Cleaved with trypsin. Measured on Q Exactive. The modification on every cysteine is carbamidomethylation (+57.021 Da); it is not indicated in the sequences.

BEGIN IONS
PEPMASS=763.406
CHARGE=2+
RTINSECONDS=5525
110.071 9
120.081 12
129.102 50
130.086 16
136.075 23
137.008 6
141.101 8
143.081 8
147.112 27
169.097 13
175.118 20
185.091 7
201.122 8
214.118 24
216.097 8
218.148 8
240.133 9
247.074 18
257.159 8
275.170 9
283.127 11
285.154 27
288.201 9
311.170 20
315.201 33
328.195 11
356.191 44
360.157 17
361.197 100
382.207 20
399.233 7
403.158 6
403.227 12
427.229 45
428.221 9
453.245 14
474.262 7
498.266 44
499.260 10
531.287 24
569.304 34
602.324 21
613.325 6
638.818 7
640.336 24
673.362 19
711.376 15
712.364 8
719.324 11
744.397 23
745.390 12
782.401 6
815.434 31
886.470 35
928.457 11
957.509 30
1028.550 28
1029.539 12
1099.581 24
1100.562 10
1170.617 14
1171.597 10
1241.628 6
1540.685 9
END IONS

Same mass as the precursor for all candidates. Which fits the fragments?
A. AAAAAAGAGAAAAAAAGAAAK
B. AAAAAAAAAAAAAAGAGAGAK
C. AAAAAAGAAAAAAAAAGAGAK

(B)
b and y ion matches: 9 for A, 24 for B and 12 for C.

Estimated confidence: 99%
Interpreted peaks: y1 = 147.112; y2 = 218.148; y3 = 275.170; y5 = 403.227; y6 = 474.262; y7 = 531.287; y8 = 602.324; y9 = 673.362; y10 = 744.397; y11 = 815.434; y12 = 886.470; y13 = 957.509; y14 = 1028.550; y15 = 1099.581; y16 = 1170.617; b2 = 143.081; b3 = 214.118; b4 = 285.154; b5 = 356.191; b6 = 427.229; b7 = 498.266; b8 = 569.304; b9 = 640.336; b10 = 711.376; y1-H2O = 129.102; y1-NH3 = 130.086; y2-NH3 = 201.122; y3-H2O = 257.159; y4-H2O = 328.195; a6 = 399.233